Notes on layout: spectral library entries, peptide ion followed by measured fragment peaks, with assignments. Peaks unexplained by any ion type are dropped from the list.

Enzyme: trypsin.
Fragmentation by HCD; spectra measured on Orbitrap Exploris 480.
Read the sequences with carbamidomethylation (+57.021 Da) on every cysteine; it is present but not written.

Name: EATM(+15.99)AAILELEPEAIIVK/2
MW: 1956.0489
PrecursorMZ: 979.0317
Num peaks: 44
129.10 9 y1-H2O
147.11 15 y1
201.09 10 b2
219.08 18 int M(+15.99)A
227.10 13 int EP
231.08 7 int TM(+15.99)-H2O
243.13 9 int LE
246.18 15 y2
249.09 18 int TM(+15.99)
284.12 12 b3-H2O
290.12 12 int M(+15.99)AA
298.14 26 int PEA
302.14 9 b3
320.13 21 int ATM(+15.99)
359.27 24 y3
403.20 7 int M(+15.99)AAI
411.22 30 int PEAI
431.16 46 b4-H2O
449.17 10 b4
472.35 14 y4
492.21 8 a5
502.20 54 b5-H2O
520.21 24 b5
524.31 21 int PEAII
527.25 16 b6-CH4SO
543.39 15 y5
563.25 10 a6
573.23 62 b6-H2O
591.24 45 b6
640.33 10 b7-CH4SO
686.32 21 b7-H2O
704.33 21 b7
769.48 84 y7
817.41 8 b8
880.51 9 y8-H2O
898.52 31 y8
946.45 8 b9
1011.61 37 y9
1122.64 10 y10-H2O
1140.65 61 y10
1253.73 100 y11
1366.82 48 y12
1437.86 25 y13
1508.90 15 y14
Conf.: 0.99

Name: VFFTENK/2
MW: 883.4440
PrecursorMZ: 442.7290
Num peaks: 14
120.08 100 imm(F)
129.10 52 y1-H2O
130.09 22 y1-NH3
147.11 43 y1
219.15 51 a2
244.13 6 y2-NH3
247.14 11 b2
261.16 27 y2
372.19 7 y3-H2O
390.20 8 y3
491.25 19 y4
620.30 6 y5-H2O
638.32 35 y5
785.38 16 y6
Conf.: 0.99

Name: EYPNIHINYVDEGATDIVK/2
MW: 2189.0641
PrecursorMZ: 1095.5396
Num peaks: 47
129.10 25 y1-H2O
130.09 23 y1-NH3
136.08 11 imm(Y)
147.11 54 y1
184.11 12 int PN-CO
212.10 95 int PN
223.16 16 int IH-CO
246.18 51 y2
251.15 23 int IH
265.12 39 a2
293.11 20 b2
302.10 11 int DEG
325.19 41 int PNI
359.27 25 y3
462.25 36 int PNIH
474.29 18 y4
486.20 15 b4-H2O
504.21 11 b4
575.33 45 y5
617.29 18 b5
703.40 24 y7
726.36 17 a6
736.34 25 b6-H2O
754.35 45 b6
787.40 26 y14^2+
787.90 32 y14^2+ iso1
832.44 35 y8
849.42 12 b7-H2O
850.41 11 b7-NH3
867.43 28 b7
940.98 13 y17-NH3^2+
947.47 31 y9
949.49 80 y17^2+
963.47 10 b8-H2O
981.48 10 b8
1046.54 27 y10
1087.03 53 prec-NH3^2+
1126.53 11 b9-H2O
1144.55 12 b9
1209.60 29 y11
1225.60 12 b10-H2O
1243.61 17 b10
1323.64 100 y12
1358.64 13 b11
1436.73 59 y13
1573.79 69 y14
1813.82 10 b16-H2O
Conf.: 0.99